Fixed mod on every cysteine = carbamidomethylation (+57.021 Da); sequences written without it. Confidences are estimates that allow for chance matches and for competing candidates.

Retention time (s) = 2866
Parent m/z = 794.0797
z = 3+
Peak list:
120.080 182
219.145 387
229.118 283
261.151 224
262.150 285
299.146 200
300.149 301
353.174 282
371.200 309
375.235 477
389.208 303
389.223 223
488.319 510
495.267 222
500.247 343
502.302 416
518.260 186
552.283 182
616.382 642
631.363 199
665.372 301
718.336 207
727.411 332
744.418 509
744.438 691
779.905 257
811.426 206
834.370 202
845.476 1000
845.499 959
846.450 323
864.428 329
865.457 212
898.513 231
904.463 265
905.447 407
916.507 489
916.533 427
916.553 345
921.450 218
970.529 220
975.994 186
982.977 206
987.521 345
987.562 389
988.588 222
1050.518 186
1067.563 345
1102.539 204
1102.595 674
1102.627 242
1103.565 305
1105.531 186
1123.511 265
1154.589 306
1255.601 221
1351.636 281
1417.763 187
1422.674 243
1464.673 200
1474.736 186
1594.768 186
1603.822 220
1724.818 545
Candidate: FVPSNPVGILTTSYCELLQNK - 0.90
Modified residues: only the fixed ones | Monoisotopic mass: 2379.2144 Da | Mass error: +1.2 ppm | Explained intensity: 16% | Protein: Protein phosphatase PTC7 homolog (Pptc7, Q6NVE9) | Protein positions: 116-136 | Precursor neutral mass: 2379.217 Da
Marked peaks: {"120.080": "immonium F", "219.145": "a2", "261.151": "y2", "389.208": "y3", "502.302": "y4", "727.411": "y6-NH3", "744.418": "y6", "811.426": "y14-H2O^2", "904.463": "y7", "1067.563": "y19^2", "1255.601": "y10"}

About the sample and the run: This one is from Mus musculus. Cardiac mitochondrial fractions; SDS-PAGE lanes cut into 7 sections, in-gel trypsin digestion; nano-LC (ChromeXP C18 chip, trap and elute, 40 min gradient) coupled to TripleTOF 5600+ via nano-ESI, duplicate injections. Experimental condition: run type: fraction series; material: cardiac mitochondria; extract: SDS-PAGE in-gel tryptic digest. Protein cleavage by trypsin. The spectra were recorded on TripleTOF 5600.